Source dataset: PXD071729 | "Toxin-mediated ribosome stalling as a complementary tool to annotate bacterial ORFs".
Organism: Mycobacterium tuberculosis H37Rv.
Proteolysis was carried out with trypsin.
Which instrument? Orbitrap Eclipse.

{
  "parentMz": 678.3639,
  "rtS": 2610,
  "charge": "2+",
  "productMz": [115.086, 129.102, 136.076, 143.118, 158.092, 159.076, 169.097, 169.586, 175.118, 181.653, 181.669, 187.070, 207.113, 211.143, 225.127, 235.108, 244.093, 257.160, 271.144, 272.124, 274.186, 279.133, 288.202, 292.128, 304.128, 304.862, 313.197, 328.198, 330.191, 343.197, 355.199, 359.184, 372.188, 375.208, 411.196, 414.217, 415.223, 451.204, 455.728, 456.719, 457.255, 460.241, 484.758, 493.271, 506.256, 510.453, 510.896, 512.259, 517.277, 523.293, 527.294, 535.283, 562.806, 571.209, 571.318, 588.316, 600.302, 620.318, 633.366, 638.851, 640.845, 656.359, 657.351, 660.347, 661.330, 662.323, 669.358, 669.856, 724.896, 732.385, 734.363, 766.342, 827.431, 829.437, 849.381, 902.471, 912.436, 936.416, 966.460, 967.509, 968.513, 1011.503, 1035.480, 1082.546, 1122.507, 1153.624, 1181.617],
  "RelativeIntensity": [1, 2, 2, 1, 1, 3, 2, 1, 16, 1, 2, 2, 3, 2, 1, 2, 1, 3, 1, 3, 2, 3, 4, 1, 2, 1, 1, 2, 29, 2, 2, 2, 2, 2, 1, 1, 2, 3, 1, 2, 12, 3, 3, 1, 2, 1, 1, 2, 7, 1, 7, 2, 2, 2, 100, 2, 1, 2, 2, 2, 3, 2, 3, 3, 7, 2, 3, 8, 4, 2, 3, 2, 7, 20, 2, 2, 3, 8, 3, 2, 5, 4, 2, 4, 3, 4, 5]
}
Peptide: VDGVRPGC(+57.02)AVAVR
Assignment confidence: 99%
Elemental formula: C56H98N20O17S; Calculated mass: 1354.7140 Da; Error: -0.5 ppm; Share of listed intensity explained: 53%; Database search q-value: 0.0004; Protein: Putative ligase Rv1013 (pks16, O05598); Neutral mass: 1354.713 Da; Residues whose order the peaks leave open: V1-D2, G7-A9
Interpreted peaks: 571.318 is y11²⁺ | 829.437 is y8 | 175.118 is y1 | 669.856 is parent-NH3²⁺ | 527.294 is b5 | 968.513 is y9-NH3 | 1181.617 is b12 | 1082.546 is b11 | 1011.503 is b10 | 912.436 is b9 | 484.758 is y9-NH3²⁺ | 669.358 is parent-H2O²⁺ | 257.160 is y2-NH3 | 272.124 is b3 | 328.198 is y3-NH3 | 506.256 is b10²⁺ | 620.318 is y12-NH3²⁺ | 562.806 is y11-NH3²⁺ | 456.719 is b9²⁺ | 415.223 is y8²⁺ | 732.385 is y7 | 274.186 is y2 | 158.092 is y1-NH3 | 493.271 is y9²⁺ | 313.197 is int. GVR